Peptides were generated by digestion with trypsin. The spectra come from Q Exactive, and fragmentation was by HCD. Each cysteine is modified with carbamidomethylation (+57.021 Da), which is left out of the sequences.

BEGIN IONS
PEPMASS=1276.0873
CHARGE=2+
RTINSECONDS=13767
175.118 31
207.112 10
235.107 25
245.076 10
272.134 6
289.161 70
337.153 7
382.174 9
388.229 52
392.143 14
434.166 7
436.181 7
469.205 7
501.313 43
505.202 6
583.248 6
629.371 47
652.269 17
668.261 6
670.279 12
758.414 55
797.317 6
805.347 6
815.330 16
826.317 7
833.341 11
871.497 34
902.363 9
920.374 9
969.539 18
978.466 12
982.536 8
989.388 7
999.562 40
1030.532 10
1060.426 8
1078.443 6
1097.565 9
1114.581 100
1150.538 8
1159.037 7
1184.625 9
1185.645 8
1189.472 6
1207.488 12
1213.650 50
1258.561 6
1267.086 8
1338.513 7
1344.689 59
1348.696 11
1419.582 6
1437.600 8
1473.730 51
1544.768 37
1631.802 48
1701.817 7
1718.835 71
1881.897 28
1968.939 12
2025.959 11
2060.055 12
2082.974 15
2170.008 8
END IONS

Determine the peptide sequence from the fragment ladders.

Precursor record: m/z 1276.0873 | charge 2+ | neutral mass 2550.160 Da.

y series read C-terminus first; origin at water plus a proton (19.018):
y1 175.118: +156.100 = R
y2 289.161: +114.043 = N
y3 388.229: +99.068 = V
y4 501.313: +113.084 = L/I
y5 629.371: +128.058 = Q
y6 758.414: +129.043 = E
y7 871.497: +113.083 = L/I
y8 999.562: +128.065 = Q
y9 1114.581: +115.019 = D
y10 1213.650: +99.069 = V
y11 1344.689: +131.039 = M
y12 1473.730: +129.041 = E
y13 1544.768: +71.038 = A
y14 1631.802: +87.034 = S
y15 1718.835: +87.033 = S
y16 1881.897: +163.062 = Y
y17 1968.939: +87.042 = S
y18 2025.959: +57.020 = G
y19 2082.974: +57.015 = G
y20 2170.008: +87.034 = S
MH+ exceeds the last y ion by 381.16, corresponding to a stretch of undetermined residues

The b-ion series, read from the N-terminus, with a start of 1.007 (one proton):
b2 235.107: +234.100 = a gap that fits A + Y, or F + S, or H + P (order open)
b3 382.174: +147.067 = F
b4 469.205: +87.031 = S
b? 583.248: +114.043 = tentatively N, or G + G
b? 670.279: +87.031 = S
b? 833.341: +163.062 = Y
b? 920.374: +87.033 = S
b? 1078.443: +158.069 = a gap that fits A + S, or G + T (order open)
b? 1207.488: +129.045 = E
b? 1437.600: +230.112 = a gap that fits M + V (order open)

That gives (234.100 Da)FSGGSYSSAEMVDQLEQLVNR; these steps do not settle the rest. Each L may be isoleucine.

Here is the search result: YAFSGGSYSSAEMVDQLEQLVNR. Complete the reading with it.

234.100: YA, 234.100 by calculation
Peptide mass: 2550.170 Da (calculated).

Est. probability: 99%
Ions assigned:
- 175.12: y1
- 207.11: a2
- 235.11: b2
- 272.13: y2-NH3
- 289.16: y2
- 382.17: b3
- 388.23: y3
- 469.21: b4
- 501.31: y4
- 583.25: b6
- 629.37: y5
- 652.27: b7-H2O
- 670.28: b7
- 758.41: y6
- 805.35: a8
- 815.33: b8-H2O
- 833.34: b8
- 871.50: y7
- 902.36: b9-H2O
- 920.37: b9
- 982.54: y8-NH3
- 989.39: b10-H2O
- 999.56: y8
- 1060.43: b11-H2O
- 1078.44: b11
- 1097.57: y9-NH3
- 1114.58: y9
- 1159.04: y21++
- 1189.47: b12-H2O
- 1207.49: b12
- 1213.65: y10
- 1267.09: precursor-H2O++
- 1344.69: y11
- 1419.58: b14-H2O
- 1437.60: b14
- 1473.73: y12
- 1544.77: y13
- 1631.80: y14
- 1701.82: y15-NH3
- 1718.84: y15
- 1881.90: y16
- 1968.94: y17
- 2025.96: y18
- 2082.97: y19
- 2170.01: y20